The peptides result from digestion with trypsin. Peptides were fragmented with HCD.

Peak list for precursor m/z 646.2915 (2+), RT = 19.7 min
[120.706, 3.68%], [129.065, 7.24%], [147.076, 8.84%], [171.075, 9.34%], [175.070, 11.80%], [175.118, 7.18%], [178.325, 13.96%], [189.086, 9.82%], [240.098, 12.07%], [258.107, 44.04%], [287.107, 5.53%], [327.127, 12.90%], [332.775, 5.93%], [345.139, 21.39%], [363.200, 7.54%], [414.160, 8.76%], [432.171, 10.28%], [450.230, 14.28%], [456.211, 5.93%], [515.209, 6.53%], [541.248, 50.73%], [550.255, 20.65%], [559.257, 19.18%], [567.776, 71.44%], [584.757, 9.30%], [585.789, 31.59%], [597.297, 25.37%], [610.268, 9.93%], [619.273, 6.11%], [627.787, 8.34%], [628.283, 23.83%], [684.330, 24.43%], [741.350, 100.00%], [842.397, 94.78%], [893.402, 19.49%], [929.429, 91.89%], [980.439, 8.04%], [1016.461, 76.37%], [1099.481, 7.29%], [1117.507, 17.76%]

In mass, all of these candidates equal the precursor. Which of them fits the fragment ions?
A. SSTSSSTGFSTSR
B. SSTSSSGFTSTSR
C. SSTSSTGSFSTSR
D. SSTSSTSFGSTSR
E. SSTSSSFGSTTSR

Answer: C
Number of matched b and y ions: 10 for A, 9 for B, 12 for C, 10 for D and 8 for E.

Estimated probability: 0.99
Peak annotations:
175.118 → y1
363.200 → y3
450.230 → y4
597.297 → y5
684.330 → y6
741.350 → y7
842.397 → y8
929.429 → y9
1016.461 → y10
1117.507 → y11
559.257 → y11²⁺
175.070 → b2
456.211 → y9-H2O²⁺
550.255 → y11-H2O²⁺
258.107 → b3-H2O
345.139 → b4-H2O
432.171 → b5-H2O
147.076 → a2
171.075 → int(ST-H2O)
189.086 → int(ST)